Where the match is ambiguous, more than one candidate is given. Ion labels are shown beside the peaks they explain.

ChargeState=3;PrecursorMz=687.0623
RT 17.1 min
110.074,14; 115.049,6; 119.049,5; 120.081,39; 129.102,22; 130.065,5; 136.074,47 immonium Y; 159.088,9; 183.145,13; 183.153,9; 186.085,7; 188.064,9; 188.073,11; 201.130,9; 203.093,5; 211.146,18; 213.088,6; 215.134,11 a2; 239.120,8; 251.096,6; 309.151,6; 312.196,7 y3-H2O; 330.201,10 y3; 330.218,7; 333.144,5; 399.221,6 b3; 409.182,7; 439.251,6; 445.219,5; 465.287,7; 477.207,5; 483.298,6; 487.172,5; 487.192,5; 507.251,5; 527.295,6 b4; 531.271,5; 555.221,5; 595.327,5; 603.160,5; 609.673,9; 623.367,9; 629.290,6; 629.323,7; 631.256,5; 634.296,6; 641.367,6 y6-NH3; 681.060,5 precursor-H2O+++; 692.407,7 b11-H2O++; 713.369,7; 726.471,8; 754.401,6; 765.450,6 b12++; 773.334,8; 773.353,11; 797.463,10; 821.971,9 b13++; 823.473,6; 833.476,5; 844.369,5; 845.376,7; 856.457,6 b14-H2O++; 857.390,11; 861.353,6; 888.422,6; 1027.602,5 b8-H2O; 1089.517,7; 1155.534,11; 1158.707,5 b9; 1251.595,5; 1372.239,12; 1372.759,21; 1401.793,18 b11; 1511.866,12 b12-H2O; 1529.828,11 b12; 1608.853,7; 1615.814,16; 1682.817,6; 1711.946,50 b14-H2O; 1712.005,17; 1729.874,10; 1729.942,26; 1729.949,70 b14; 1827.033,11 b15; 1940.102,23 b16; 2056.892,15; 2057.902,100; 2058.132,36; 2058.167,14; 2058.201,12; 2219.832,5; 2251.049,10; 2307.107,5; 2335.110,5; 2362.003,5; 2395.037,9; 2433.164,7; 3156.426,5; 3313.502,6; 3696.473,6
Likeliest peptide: ELRQKVKYLQDQLSPLT
Estimated confidence: 99%
Other contenders: -
PTMs: none | Molecular formula: C92H155N25O28 | Bonds covered: 9 of 16 | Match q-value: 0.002 | Taxon: Homo sapiens | Neutral mass: 2058.165 Da

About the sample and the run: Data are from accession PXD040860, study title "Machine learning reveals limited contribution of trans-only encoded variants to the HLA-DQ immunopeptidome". The material is from Homo sapiens. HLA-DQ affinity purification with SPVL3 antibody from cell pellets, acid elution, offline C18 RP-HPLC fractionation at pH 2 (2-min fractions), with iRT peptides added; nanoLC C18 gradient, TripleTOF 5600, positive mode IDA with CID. Recorded for this sample: run type: fraction series; strain: IHW09061; material: HLA-homozygous B lymphoblastoid cells; medium: RPMI with 15% fetal bovine serum and sodium pyruvate; extract: HLA-DQ-bound peptides (SPVL3 antibody affinity eluate); fraction: RP-HPLC fraction 22. The peptides under study were measured in the absence of a protease digestion step. Tandem mass spectra were obtained on TripleTOF 5600.